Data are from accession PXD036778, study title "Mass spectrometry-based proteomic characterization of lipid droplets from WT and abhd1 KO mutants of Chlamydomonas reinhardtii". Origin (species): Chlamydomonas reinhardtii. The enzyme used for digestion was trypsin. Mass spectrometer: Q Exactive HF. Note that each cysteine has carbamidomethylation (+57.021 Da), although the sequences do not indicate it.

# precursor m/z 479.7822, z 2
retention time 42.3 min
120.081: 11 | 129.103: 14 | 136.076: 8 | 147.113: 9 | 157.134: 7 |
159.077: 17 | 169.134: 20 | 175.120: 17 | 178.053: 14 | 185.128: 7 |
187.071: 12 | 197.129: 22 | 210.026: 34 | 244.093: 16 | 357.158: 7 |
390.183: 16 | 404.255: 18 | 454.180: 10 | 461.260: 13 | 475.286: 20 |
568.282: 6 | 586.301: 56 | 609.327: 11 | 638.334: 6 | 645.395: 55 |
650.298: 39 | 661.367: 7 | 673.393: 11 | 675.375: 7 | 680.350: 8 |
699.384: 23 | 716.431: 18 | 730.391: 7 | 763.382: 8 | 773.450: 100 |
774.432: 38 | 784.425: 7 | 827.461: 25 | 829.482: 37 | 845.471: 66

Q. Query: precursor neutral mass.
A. Mass (neutral) 957.550 Da, computed as (m/z − 1.00728) × 2.

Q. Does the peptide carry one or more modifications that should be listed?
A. Nope.

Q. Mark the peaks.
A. 147.11 -> y1+ | 673.39 -> y6+ | 774.43 -> y7+ | 845.47 -> y8+ | 185.13 -> b2+ | 129.10 -> y1-H2O+ | 827.46 -> y8-H2O+ | 568.28 -> b6-H2O+ | 157.13 -> a2+

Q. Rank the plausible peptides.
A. {"IATNEGLLK": "secure"}
Apparently also in the isolation window: DAGAGLASGLK, charge 2, m/z 480.26; its peaks: 187.07 -> b2+ | 244.09 -> b3+ | 475.29 -> y5+ | 645.40 -> y7+ | 716.43 -> y8+ | 773.45 -> y9+